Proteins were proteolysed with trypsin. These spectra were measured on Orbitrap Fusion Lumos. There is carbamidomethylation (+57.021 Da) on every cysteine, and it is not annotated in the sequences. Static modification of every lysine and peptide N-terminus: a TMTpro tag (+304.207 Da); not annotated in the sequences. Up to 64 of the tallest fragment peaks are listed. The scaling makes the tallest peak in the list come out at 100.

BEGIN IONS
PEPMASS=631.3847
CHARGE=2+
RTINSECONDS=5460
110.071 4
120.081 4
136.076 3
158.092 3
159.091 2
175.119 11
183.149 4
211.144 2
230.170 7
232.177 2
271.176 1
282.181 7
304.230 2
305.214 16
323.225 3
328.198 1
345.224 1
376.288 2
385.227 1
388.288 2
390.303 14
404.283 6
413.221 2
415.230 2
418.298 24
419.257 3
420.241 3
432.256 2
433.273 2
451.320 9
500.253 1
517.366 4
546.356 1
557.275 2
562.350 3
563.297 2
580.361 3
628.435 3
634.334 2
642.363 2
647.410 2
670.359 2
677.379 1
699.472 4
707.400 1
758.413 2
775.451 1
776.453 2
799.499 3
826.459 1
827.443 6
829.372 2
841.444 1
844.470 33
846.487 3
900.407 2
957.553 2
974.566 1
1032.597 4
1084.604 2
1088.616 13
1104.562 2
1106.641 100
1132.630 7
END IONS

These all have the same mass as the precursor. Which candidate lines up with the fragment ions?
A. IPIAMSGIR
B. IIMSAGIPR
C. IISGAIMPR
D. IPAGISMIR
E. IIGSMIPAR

Pick A, IPIAMSGIR.

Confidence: 99%
Fragment matches: {"158.092": "y1-NH3", "175.119": "y1", "271.176": "y2-NH3", "282.181": "PIA internal", "305.214": "tag ion", "328.198": "y3-NH3", "345.224": "y3", "390.303": "a1", "413.221": "PIAM internal", "415.230": "y4-NH3", "418.298": "b1", "432.256": "y4", "500.253": "PIAMS internal", "557.275": "PIAMSG internal", "563.297": "y5", "628.435": "b3", "634.334": "y6", "699.472": "b4", "826.459": "y8-H2O", "827.443": "y8-NH3", "844.470": "y8", "974.566": "b7"}